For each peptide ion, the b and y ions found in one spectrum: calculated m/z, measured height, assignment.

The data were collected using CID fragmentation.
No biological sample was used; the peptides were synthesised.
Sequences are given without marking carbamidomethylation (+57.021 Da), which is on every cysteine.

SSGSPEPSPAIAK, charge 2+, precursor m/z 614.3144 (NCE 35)
218.1499	4	y2
319.1248	19	b4
455.2556	78	y9^2+
499.3239	13	y5
527.2824	13	y11^2+
545.2202	12	b6
570.7984	1	y12^2+
586.3559	1	y6
683.4086	39	y7
729.3050	2	b8
812.4512	4	y8
909.5040	100	y9
996.5360	1	y10
1010.4789	9	b11
1053.5575	4	y11
1081.5160	3	b12

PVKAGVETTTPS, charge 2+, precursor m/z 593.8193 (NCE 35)
197.1284	2	b2
203.1026	38	y2
304.1503	7	y3
325.2234	3	b3
391.7240	2	b8^2+
396.2605	2	b4
405.1980	2	y4
453.2820	2	b5
492.7717	3	b10^2+
506.2457	5	y5
541.2980	28	b11^2+
545.2930	2	y11^2+
552.3504	13	b6
635.2883	4	y6
681.3930	10	b7
782.4407	7	b8
862.4153	6	y9
883.4883	12	b9
984.5360	100	b10
990.5102	12	y10

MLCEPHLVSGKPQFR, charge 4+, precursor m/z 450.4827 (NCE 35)
245.1318	5	b2
274.1530	2	y4^2+
405.1625	1	b3
410.2272	2	y7^2+
422.5753	30	y11^3+
441.2040	2	b7^2+
459.7614	7	y8^2+
516.3035	3	y9^2+
518.9330	100	y13^3+
534.2051	4	b4
547.2987	2	y4
556.6277	40	y14^3+
633.3593	10	y11^2+
697.8806	3	y12^2+

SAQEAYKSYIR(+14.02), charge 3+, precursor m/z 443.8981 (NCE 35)
159.0764	7	b2
276.6606	1	y4^2+
287.1350	1	b3
302.2187	4	y2
340.7081	3	y5^2+
389.6901	2	b7^2+
416.1776	2	b4
422.2398	4	y6^2+
433.2061	1	b8^2+
457.7584	6	y7^2+
465.2820	2	y3
487.2147	1	b5
522.2797	18	y8^2+
552.3140	5	y4
586.3090	100	y9^2+
621.8275	7	y10^2+
650.2780	2	b6

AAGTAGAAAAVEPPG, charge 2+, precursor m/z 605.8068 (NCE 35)
173.0921	8	y2
270.1448	64	y3
301.1506	1	b4
372.1878	2	b5
399.1874	45	y4
498.2558	7	y5
500.2463	8	b7
569.2930	40	y6
571.2834	8	b8
640.3301	10	y7
642.3206	12	b9
711.3672	11	y8
713.3577	12	b10
782.4043	2	y9
812.4261	96	b11
839.4258	3	y10
910.4629	2	y11
941.4687	100	b12
1038.5215	7	b13

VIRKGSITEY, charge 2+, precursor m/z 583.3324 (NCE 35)
182.0812	5	y1
213.1598	10	b2
311.1237	4	y2
369.2609	19	b3
377.7503	8	b7^2+
412.1714	12	y3
428.2742	13	b8^2+
477.2562	11	y8^2+
492.7955	100	b9^2+
497.3558	14	b4
525.2555	4	y4
533.7982	10	y9^2+
554.3773	10	b5
641.4093	11	b6
754.4934	85	b7
797.4039	17	y7
855.5411	34	b8
953.5051	15	y8
984.5837	10	b9
1066.5891	1	y9

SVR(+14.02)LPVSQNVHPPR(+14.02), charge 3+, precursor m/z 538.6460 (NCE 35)
189.1346	9	y1
192.1237	2	y3^2+
260.6532	14	y4^2+
284.1843	4	b5^2+
286.1874	7	y2
310.1874	5	y5^2+
333.7185	2	b6^2+
357.2245	4	b3
367.2088	5	y6^2+
377.2345	3	b7^2+
383.2401	84	y3
431.2381	7	y7^2+
441.2638	7	b8^2+
470.3085	14	b4
474.7541	10	y8^2+
498.2853	33	b9^2+
520.2990	100	y4
524.2883	10	y9^2+
547.8195	16	b10^2+
567.3613	2	b5
572.8147	8	y10^2+
616.3489	51	b11^2+
619.3674	11	y5
629.3568	6	y11^2+
664.8753	5	b12^2+
666.4297	18	b6
713.4017	3	b13^2+
714.4152	6	y12^2+
733.4104	12	y6
753.4617	8	b7
861.4689	1	y7
881.5203	10	b8
995.5632	11	b9
1094.6317	25	b10

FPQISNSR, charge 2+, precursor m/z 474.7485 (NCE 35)
175.1190	2	y1
232.1166	3	y4^2+
245.1284	8	b2
262.1510	8	y2
352.6879	8	y6^2+
373.1870	8	b3
376.1939	7	y3
401.2143	100	y7^2+
463.2259	27	y4
486.2711	6	b4
573.3031	3	b5
576.3100	23	y5
687.3461	6	b6
704.3686	31	y6
801.4213	6	y7

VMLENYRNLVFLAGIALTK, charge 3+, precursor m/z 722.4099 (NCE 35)
248.1605	4	y2
301.6972	1	y6^2+
344.2002	1	b3
361.2445	13	y3
393.7578	1	y8^2+
432.2816	18	y4
467.2920	4	y9^2+
510.7502	4	b8^2+
545.3657	14	y5
567.2922	33	b9^2+
573.3683	4	y11^2+
587.2858	4	b5
602.3872	100	y6
616.8264	49	b10^2+
630.3897	3	y12^2+
673.4243	51	y7
690.3607	42	b11^2+
708.4403	7	y13^2+
746.9027	46	b12^2+
750.3491	1	b6
782.4213	58	b13^2+
786.5084	20	y8
789.9719	2	y14^2+
810.9319	26	b14^2+
846.9934	6	y15^2+
867.4740	22	b15^2+
902.9926	53	b16^2+
906.4502	2	b7
911.5147	5	y16^2+
933.5768	61	y9
959.5346	21	b17^2+
968.0568	21	y17^2+
1010.0584	19	b18^2+
1020.4931	3	b8
1032.6451	8	y10
1033.5770	5	y18^2+
1133.5771	7	b9
1232.6456	11	b10
1379.7140	2	b11

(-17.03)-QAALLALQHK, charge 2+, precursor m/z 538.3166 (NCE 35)
254.1135	2	b3
284.1717	10	y2
298.6794	3	y5^2+
355.2214	9	y6^2+
367.1976	63	b4
411.7634	10	y7^2+
412.2303	17	y3
447.2820	12	y8^2+
465.2638	2	b9^2+
480.2816	45	b5
482.8005	5	y9^2+
525.3143	42	y4
551.3188	23	b6
596.3515	100	y5
664.4028	7	b7
709.4355	60	y6
822.5196	2	y7
929.5203	11	b9

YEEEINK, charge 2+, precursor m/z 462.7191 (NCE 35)
147.1128	21	y1
261.1557	3	y2
293.1132	5	b2
316.6661	17	y5^2+
374.2398	70	y3
422.1558	2	b3
503.2824	100	y4
551.1984	1	b4
632.3250	40	y5
761.3676	12	y6
778.3254	2	b6

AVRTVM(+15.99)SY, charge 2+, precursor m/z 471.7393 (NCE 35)
171.1128	5	b2
182.0812	28	y1
269.1132	70	y2
327.2139	20	b3
337.6863	6	b6^2+
381.2024	27	b7^2+
416.1486	20	y3
428.2616	4	b4
515.2170	2	y4
527.3300	28	b5
616.2647	13	y5
674.3654	100	b6
761.3975	42	b7
772.3658	22	y6

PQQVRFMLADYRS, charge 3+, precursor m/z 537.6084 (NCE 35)
226.1186	12	b2
305.1770	5	b5^2+
306.1428	2	y5^2+
354.1772	5	b3
362.6848	1	y6^2+
378.7112	6	b6^2+
425.2143	100	y3
444.2314	15	b7^2+
453.2456	2	b4
500.7735	22	b8^2+
501.7393	29	y8^2+
579.7899	6	y9^2+
593.8055	49	b10^2+
609.3467	6	b5
611.2784	17	y5
629.3240	14	y10^2+
675.3372	2	b11^2+
693.3533	96	y11^2+
724.3624	13	y6
753.3878	4	b12^2+
756.4152	6	b6
757.3826	42	y12^2+
855.4029	2	y7
887.4556	5	b7
1002.4713	3	y8

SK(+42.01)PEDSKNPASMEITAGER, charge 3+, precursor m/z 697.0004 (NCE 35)
258.1448	8	b2
361.1830	4	y3
432.2201	5	y4
513.2485	7	b9^2+
533.2678	8	y5
548.7671	4	b10^2+
581.2820	2	y11^2+
592.2831	2	b11^2+
599.2672	1	b5
646.3519	6	y6
657.8033	2	b12^2+
686.2991	1	b6
722.3246	5	b13^2+
745.8670	2	y14^2+
775.3945	5	y7
778.8667	6	b14^2+
803.3805	1	y15^2+
814.3941	1	b7
829.3905	5	b15^2+
864.9091	6	b16^2+
906.4349	3	y8
916.4282	100	y17^2+
928.4371	4	b8
957.9411	1	b18^2+
993.4670	5	y9